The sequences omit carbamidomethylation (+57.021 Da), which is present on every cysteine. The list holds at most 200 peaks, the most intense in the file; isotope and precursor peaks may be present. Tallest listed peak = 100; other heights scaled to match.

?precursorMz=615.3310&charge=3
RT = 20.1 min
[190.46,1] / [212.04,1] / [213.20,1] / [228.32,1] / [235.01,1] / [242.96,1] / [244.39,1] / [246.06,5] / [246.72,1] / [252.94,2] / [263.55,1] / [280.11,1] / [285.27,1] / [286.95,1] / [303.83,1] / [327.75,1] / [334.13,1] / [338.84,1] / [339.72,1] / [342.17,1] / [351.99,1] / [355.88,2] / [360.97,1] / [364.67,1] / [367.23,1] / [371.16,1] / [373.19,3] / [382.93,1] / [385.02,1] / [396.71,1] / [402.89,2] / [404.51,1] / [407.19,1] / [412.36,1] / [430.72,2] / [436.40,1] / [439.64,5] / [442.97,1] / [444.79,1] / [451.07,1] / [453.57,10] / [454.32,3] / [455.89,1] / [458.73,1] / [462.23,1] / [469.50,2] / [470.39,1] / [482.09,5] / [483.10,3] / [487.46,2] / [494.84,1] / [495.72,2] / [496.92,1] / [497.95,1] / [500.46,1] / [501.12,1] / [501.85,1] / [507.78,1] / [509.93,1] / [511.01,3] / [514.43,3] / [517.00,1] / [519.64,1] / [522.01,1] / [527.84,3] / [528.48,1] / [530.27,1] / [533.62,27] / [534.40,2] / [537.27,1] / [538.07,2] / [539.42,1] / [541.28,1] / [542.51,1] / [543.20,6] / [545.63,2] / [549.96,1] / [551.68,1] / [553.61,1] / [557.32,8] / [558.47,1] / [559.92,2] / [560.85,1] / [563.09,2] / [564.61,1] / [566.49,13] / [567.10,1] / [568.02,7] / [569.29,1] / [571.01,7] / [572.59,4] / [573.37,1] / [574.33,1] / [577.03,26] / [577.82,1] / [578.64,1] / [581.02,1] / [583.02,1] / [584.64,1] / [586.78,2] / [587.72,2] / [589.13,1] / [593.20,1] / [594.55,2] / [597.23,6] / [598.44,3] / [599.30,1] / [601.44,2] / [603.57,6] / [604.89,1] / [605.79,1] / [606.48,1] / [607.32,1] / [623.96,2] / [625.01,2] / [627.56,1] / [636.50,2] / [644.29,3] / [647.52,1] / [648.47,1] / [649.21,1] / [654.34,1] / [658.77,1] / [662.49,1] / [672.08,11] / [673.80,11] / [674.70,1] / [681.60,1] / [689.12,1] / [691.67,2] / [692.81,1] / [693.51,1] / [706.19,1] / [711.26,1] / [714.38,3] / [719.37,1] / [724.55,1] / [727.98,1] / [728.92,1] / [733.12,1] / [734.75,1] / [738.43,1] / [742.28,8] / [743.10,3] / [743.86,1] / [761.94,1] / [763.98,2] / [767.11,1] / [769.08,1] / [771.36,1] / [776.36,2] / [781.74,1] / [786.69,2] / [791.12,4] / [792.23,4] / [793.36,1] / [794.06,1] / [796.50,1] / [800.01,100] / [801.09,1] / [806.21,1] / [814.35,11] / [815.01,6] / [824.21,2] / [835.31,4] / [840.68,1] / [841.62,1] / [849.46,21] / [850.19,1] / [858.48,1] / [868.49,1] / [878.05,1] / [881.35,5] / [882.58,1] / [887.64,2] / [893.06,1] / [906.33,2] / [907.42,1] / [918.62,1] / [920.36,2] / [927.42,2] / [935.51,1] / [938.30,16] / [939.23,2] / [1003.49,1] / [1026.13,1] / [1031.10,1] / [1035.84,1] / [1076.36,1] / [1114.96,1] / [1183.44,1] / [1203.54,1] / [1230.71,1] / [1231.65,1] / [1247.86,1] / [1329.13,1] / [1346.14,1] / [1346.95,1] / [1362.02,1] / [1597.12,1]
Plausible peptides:
* DTSLRVPHGGGGIVHDVK, 0.99
Chemical formula: C79H130N26O25; Precursor error: +0.6 ppm; Explained intensity: 57%; Backbone bonds with an ion: 12 of 17; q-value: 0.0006; Protein match: DNA-directed RNA polymerase subunit beta (rpoB, A0A2T5IJE2); Position in protein: 870-887; Organism: Trichococcus patagoniensis
Ion assignments: 800.01 is b16++, 533.62 is b16+++, 577.03 is y17+++, 849.46 is b17++, 938.30 is y10, 566.49 is b17+++, 814.35 is y16++, 672.08 is b6, 673.80 is b14++, 453.57 is b8++, 742.28 is b15++, 597.23 is y5, 543.20 is y16+++, 881.35 is y9, 482.09 is b9++, 246.06 is y2, 714.38 is y14++, 644.29 is a6, 469.50 is y10++, 939.23 is y10 iso1, 538.07 is y11++, 586.78 is y12++

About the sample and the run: Sample organism: Trichococcus patagoniensis. Sample details: strain: DSM 18806T; material: cells; treatment: growth at 30 °C; extract: French press lysate, in-gel tryptic digest; fraction: gel slice d. The peptides come from proteins digested with trypsin. Peptides were fragmented with CID and the spectra were recorded on LTQ Orbitrap. Fragment m/z values are accurate only to about 0.5.